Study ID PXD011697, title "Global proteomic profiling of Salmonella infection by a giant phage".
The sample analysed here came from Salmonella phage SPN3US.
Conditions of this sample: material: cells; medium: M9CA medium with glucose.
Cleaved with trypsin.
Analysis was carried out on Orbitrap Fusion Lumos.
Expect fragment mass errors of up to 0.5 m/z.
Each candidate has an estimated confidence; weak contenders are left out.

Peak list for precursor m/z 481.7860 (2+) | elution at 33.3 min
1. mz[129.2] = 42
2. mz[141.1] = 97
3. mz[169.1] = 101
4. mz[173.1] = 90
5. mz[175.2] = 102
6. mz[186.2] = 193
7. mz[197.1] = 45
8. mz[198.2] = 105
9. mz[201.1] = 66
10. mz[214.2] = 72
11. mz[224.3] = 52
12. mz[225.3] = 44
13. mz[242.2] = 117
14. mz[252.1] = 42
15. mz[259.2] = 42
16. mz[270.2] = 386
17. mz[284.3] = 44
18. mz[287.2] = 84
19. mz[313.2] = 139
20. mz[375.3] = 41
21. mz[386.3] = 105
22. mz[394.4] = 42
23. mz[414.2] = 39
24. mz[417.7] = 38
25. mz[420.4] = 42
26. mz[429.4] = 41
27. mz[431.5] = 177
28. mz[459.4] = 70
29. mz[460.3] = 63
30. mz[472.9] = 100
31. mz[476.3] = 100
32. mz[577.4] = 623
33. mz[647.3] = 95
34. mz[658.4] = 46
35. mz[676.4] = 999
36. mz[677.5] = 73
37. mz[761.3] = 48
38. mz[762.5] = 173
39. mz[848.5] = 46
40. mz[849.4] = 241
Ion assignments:
y1	175.2
b2-NH3	270.2
b2	287.2
y3	375.3
b3	386.3
y7²⁺	431.5
p-H2O²⁺	472.9
y4	476.3
y5	577.4
y6-H2O	658.4
y6	676.4
y6+i	677.5
ID: TK[+57.0215]VTTVTR [high, 90%]
Formula: C40H75N13O14
Error: +1.9 ppm
Share of listed intensity explained: 56%
Bond coverage: 6 of 7
Protein match: Putative major capsid protein (SPN3US_0075, G5DEG8)
Position in protein: 179-186
Order not fixed by the main ion series: V6-T7